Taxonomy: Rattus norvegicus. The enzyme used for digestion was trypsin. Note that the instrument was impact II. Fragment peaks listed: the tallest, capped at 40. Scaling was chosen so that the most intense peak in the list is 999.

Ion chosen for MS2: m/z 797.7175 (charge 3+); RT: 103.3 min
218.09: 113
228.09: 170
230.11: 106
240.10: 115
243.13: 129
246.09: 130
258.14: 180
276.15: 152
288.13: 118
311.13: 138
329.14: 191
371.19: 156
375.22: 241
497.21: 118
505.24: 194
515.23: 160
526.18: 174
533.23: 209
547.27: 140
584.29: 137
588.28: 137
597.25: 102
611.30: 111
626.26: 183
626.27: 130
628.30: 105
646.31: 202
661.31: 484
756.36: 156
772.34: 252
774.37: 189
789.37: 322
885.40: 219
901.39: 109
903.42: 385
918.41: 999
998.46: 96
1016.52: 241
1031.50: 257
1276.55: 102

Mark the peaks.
[(276.15, "y2+"), (375.22, "y3+"), (547.27, "y5+"), (661.31, "y6+"), (789.37, "y7+"), (918.41, "y8+"), (1031.50, "y9+"), (1276.55, "y11+"), (533.23, "b5+"), (646.31, "b6+"), (774.37, "b7+"), (903.42, "b8+"), (1016.52, "b9+"), (258.14, "y2-H2O+"), (772.34, "y7-NH3+"), (901.39, "y8-NH3+"), (228.09, "b3-H2O+"), (329.14, "b4-H2O+"), (515.23, "b5-H2O+"), (628.30, "b6-H2O+"), (756.36, "b7-H2O+"), (885.40, "b8-H2O+"), (505.24, "a5+"), (218.09, "int. NM-CO"), (243.13, "int. EI"), (246.09, "int. NM"), (288.13, "int. TW"), (371.19, "int. IQE")]

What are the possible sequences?
SGTTWIQEIVNMIEQNGDVEK, very strong, 99%

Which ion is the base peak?
That peak, m/z 918.41, is y8+: the last 8 residues (EQNGDVEK), charge 1+.